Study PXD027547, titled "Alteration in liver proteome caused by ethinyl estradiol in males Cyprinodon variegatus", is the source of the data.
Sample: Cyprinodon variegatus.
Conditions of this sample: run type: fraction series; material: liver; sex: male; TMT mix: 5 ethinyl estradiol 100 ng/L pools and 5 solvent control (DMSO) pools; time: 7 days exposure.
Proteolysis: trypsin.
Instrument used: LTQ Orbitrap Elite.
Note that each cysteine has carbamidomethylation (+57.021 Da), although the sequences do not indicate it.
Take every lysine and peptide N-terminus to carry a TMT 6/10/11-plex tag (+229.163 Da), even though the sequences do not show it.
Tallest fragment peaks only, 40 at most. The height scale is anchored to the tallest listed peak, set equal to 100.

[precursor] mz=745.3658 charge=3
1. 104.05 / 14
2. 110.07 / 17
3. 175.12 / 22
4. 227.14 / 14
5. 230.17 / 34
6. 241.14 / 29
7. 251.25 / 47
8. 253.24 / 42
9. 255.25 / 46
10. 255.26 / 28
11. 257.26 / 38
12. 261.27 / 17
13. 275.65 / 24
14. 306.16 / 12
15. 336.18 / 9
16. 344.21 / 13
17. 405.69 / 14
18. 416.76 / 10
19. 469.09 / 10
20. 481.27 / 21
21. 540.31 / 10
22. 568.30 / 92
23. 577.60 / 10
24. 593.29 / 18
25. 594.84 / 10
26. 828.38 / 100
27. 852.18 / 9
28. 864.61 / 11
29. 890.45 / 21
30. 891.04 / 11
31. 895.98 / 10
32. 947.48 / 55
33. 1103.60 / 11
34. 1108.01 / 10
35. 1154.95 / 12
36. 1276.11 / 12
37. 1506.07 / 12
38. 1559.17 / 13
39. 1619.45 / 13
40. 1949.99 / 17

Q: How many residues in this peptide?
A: 19 residues.

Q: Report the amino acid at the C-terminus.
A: It is arginine (R).

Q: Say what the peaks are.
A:
* 175.12 = y1+ +R
* 306.16 = y2+ +M
* 593.29 = y5+ +GMV
* 890.45 = y8+ +PSI
* 947.48 = y9+ +G
* 344.21 = b1+ +N
* 481.27 = b2+ +H
* 241.14 = b2++
* 568.30 = b3+ +S
* 828.38 = b5+ +ME
* 275.65 = b3-H2O++
* 405.69 = b5-H2O++
* 540.31 = a3+
* 104.05 = immonium M
* 110.07 = immonium H
* 230.17 = intact tag

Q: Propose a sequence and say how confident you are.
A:
  NHSMEMTGGLGPSIGMVMR - 0.99

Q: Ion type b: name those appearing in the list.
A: b1, b2, b3 and b5.

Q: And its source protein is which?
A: Alanine--glyoxylate aminotransferase (A0A3Q2FHK7), residues 379 to 397.

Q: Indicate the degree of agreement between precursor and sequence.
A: m/z (calc) = 745.3632; error = +3.4 ppm.

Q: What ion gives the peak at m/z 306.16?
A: What appears at m/z 306.16 is y2+, namely the last 2 residues (MR), charge 1+.